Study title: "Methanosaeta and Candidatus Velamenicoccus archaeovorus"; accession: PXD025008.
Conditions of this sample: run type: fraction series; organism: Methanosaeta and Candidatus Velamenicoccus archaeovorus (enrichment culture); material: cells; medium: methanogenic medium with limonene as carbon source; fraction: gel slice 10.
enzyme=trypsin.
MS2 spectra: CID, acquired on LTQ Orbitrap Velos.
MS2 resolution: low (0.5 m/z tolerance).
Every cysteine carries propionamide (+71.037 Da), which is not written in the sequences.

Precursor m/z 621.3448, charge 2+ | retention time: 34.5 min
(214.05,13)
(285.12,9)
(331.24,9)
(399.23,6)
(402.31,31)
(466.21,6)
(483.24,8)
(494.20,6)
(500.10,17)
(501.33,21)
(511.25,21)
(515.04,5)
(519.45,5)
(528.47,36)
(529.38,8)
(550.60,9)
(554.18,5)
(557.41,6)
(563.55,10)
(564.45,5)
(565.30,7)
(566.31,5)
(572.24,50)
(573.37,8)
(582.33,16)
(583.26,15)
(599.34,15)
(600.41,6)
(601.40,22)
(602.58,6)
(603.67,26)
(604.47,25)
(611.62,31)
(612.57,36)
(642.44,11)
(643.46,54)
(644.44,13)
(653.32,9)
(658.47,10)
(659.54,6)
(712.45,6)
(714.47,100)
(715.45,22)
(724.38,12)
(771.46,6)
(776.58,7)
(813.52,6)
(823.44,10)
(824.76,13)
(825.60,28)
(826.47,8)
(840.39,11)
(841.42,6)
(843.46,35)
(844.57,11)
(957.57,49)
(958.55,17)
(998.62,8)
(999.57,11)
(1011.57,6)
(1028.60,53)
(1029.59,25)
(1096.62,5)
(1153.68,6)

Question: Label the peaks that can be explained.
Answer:
331.24  y3
402.31  y4
501.33  y5
643.46  y7
714.47  y8
843.46  y9
957.57  y10
1028.60  y11
515.04  y11^2
214.05  b2
285.12  b3
399.23  b4
599.34  b6
840.39  b9
825.60  y9-H2O
1011.57  y11-NH3
511.25  b5-NH3
582.33  b6-NH3
653.32  b7-NH3
724.38  b8-NH3
823.44  b9-NH3
572.24  y6 or y12^2
612.57  precursor-H2O^2
600.41  b6 M+1
644.44  y7 M+1
715.45  y8 M+1
841.42  b9 M+1
844.57  y9 M+1
958.55  y10 M+1
1029.59  y11 M+1

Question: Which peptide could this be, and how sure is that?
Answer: VNANEAAAVAALK (0.99)